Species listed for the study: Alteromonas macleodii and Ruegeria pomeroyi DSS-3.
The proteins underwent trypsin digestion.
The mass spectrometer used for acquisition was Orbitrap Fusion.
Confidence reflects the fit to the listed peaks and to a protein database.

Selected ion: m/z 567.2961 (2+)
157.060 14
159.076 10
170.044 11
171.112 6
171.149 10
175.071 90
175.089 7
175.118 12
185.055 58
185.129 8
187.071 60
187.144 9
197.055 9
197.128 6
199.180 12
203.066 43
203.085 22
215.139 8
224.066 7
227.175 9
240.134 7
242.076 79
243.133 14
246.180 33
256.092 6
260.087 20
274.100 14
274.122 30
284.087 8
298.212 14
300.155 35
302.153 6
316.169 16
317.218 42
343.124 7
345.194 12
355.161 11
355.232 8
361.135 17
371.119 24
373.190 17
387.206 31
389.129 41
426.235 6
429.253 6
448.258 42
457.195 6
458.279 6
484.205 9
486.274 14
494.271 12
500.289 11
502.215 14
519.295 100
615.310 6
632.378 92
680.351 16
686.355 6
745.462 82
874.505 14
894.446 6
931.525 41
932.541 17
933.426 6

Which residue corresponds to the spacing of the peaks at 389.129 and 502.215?
Peak-to-peak difference 113.086; matches leucine or isoleucine (L/I), residue mass 113.084.

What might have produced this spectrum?
1. DSGELIAMAVK, almost certain

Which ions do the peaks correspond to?
159.076 -> GE-CO internal, 171.112 -> AV internal, 175.071 -> a2, 175.089 -> AM-CO internal, 185.055 -> b2-H2O, 185.129 -> IA internal, 187.071 -> GE internal, 199.180 -> LI-CO internal, 203.066 -> b2, 203.085 -> AM internal, 215.139 -> EL-CO internal, 227.175 -> LI internal, 242.076 -> b3-H2O, 243.133 -> EL internal, 246.180 -> y2, 260.087 -> b3, 274.122 -> AMA internal, 298.212 -> LIA internal, 300.155 -> GEL internal, 302.153 -> MAV internal, 316.169 -> IAM internal, 317.218 -> y3, 361.135 -> a4, 371.119 -> b4-H2O, 373.190 -> AMAV internal, 387.206 -> IAMA internal, 389.129 -> b4, 429.253 -> LIAM internal, 448.258 -> y4, 484.205 -> b5-H2O, 502.215 -> b5, 519.295 -> y5, 632.378 -> y6, 745.462 -> y7, 874.505 -> y8, 931.525 -> y9

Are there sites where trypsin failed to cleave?
No.

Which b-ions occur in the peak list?
b2, b3, b4 and b5.

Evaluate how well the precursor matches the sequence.
The calculated m/z comes out at 567.2972, for an error of -1.9 ppm.

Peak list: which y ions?
y2, y3, y4, y5, y6, y7, y8 and y9.